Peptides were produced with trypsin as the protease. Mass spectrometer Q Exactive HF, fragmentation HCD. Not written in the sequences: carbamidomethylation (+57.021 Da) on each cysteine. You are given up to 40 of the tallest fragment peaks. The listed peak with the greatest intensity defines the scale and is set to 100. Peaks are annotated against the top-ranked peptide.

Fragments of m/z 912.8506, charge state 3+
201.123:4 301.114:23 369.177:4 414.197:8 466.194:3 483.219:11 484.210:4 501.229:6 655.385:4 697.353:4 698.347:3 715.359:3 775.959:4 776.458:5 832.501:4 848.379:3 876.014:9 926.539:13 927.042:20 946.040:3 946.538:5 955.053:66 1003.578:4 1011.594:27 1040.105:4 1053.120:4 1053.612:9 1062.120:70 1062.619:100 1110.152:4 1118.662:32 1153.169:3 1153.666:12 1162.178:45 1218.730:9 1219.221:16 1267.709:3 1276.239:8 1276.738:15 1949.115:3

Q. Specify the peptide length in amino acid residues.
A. The peptide is 26 residues long.

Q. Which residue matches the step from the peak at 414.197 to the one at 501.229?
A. Peak-to-peak difference 87.032; matches serine (S), residue mass 87.032.

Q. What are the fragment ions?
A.
1062.62,y20^2 13C
1062.12,y20^2
955.05,y18^2
1162.18,y22^2
1118.66,y21^2
1011.59,y19^2
301.11,b3
927.04,y17^2 13C
1219.22,y23^2 13C
1276.74,y24^2 13C
926.54,y17^2
1153.67,y11
483.22,b5-18
1218.73,y23^2
1053.61,y20-17^2
876.01,y16^2
1276.24,y24^2
414.20,b4
501.23,b5
776.46,y14^2 13C
946.54,y18-17^2
1110.15,y21-17^2
201.12,internal LS
655.39,y12^2
775.96,y14^2
832.50,y15^2
484.21,b5-17
1053.12,y20-18^2
697.35,b7-18
1267.71,y24-17^2
715.36,b7
946.04,y18-18^2
1153.17,y22-18^2

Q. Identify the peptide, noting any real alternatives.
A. NADLSITLGTSLQIRPSGNLPLATKR (prob. 0.99)

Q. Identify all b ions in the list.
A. b3, b4, b5 and b7.

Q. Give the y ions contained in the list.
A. y11, y12, y14, y15, y16, y17, y18, y19, y20, y21, y22, y23 and y24.